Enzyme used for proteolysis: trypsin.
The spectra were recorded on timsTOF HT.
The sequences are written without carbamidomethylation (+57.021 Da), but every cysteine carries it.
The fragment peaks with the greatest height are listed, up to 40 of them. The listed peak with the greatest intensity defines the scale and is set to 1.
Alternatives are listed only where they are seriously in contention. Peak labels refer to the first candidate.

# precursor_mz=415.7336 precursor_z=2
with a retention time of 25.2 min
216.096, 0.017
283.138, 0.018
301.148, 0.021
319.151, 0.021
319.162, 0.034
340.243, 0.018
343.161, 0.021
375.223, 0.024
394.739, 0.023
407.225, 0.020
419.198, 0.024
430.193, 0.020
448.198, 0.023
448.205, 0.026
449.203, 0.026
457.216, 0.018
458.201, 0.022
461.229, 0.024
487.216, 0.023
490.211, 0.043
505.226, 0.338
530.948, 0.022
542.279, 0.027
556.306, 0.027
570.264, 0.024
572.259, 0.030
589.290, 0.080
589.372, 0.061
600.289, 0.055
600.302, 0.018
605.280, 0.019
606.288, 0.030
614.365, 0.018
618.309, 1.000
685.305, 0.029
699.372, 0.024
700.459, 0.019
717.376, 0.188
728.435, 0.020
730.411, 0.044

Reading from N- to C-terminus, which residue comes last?
Lysine (K).

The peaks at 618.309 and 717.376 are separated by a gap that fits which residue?
The peaks are 99.067 apart, matching valine (V) with residue mass 99.068.

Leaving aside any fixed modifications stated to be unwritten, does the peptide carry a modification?
No, none to report.

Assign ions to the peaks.
- y3 +DGK, 319.162
- y4 +E, 448.205
- y5 +G, 505.226
- y6 +L, 618.309
- y7 +V, 717.376
- y3-H2O, 301.148
- y4-H2O, 430.193
- y4-NH3²⁺, 216.096
- y5-H2O, 487.216
- y6-H2O, 600.302
- y7-H2O, 699.372
- prec-NH3²⁺, 407.225

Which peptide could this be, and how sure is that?
1. LVLGEDGK	99%

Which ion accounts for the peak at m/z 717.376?
The peak at m/z 717.376 is the ion y7, which here means the last 7 residues (VLGEDGK), charge 1+.

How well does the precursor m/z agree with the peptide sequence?
The computed m/z is 415.7345; the error is therefore -2.3 ppm.

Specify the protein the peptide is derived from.
F420-non-reducing hydrogenase vhc subunit A (NEF87_001639, A0ABY6HPB6), residues 23 to 30.